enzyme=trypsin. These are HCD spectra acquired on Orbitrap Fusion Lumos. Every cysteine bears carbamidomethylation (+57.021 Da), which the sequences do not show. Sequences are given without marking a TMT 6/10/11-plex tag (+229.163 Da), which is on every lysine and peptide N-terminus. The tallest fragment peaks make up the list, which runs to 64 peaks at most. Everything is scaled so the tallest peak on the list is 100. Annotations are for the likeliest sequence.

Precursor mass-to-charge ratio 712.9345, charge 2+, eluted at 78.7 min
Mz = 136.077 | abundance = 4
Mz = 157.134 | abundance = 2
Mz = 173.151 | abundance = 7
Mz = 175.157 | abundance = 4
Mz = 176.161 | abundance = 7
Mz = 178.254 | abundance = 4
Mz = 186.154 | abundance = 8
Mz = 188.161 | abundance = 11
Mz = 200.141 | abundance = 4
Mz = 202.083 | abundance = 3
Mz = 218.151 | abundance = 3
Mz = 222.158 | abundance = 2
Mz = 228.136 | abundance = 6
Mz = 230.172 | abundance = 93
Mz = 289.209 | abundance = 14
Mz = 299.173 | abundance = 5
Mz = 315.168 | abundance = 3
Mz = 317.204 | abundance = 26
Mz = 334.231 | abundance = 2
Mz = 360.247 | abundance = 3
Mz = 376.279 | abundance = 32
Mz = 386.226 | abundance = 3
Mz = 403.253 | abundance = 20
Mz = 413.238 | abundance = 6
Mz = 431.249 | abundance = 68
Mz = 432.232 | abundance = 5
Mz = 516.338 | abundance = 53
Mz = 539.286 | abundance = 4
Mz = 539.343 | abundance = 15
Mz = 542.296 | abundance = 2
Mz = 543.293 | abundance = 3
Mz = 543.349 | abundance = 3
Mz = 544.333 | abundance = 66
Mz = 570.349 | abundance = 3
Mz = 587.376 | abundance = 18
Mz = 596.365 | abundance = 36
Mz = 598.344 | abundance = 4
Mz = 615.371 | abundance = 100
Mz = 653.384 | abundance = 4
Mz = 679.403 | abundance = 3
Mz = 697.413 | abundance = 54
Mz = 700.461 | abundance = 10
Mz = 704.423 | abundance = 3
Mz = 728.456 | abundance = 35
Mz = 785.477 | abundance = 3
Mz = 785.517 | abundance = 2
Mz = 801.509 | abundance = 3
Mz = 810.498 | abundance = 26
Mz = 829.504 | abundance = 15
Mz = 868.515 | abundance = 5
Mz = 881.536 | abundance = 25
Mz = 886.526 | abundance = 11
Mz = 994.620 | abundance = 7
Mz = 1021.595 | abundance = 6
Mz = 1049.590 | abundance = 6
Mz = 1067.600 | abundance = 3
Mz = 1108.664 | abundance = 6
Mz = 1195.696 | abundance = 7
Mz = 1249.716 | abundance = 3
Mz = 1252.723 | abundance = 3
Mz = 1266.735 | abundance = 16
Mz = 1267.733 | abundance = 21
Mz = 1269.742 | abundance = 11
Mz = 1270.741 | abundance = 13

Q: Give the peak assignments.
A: 376.279 y1 +K, 539.343 y2 +Y, 596.365 y3 +G, 697.413 y4 +T, 810.498 y5 +I, 881.536 y6 +A, 994.620 y7 +L, 1108.664 y8 +N, 317.204 b1 +S, 431.249 b2 +N, 544.333 b3 +L, 615.371 b4 +A, 728.456 b5 +I, 829.504 b6 +T, 886.526 b7 +G, 1049.590 b8 +Y, 679.403 y4-H2O, 413.238 b2-H2O, 598.344 b4-NH3, 868.515 b7-H2O, 289.209 a1, 403.253 a2, 516.338 a3, 587.376 a4, 700.461 a5, 801.509 a6, 1021.595 a8, 704.423 precursor-NH3^2, 200.141 internal NL-CO, 228.136 internal NL, 299.173 internal NLA, 136.077 imm Y, 230.172 intact tag

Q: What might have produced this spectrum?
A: SNLAITGYK
Confidence: 99%
Close rivals: none close

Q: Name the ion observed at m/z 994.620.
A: m/z 994.620 = y7; the last 7 residues (LAITGYK), charge 1+.

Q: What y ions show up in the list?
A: y1, y2, y3, y4, y5, y6, y7 and y8.

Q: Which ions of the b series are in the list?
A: b1, b2, b3, b4, b5, b6, b7 and b8.